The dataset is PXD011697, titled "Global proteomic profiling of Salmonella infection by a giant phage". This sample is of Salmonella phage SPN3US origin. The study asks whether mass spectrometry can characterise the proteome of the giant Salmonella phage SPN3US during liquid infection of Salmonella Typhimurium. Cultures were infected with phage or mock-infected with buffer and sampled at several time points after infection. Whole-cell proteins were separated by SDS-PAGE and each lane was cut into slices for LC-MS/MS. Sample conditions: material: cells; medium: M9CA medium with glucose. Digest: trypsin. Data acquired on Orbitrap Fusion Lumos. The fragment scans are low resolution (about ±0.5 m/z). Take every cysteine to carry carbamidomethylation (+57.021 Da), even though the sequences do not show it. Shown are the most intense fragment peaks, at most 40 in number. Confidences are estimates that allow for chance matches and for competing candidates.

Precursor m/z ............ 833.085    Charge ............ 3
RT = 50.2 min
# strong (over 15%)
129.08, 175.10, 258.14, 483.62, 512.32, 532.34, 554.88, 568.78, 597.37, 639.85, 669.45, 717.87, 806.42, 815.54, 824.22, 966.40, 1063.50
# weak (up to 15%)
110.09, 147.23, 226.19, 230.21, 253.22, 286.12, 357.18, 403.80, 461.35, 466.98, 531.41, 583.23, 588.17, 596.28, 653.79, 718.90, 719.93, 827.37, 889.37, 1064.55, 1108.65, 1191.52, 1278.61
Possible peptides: none found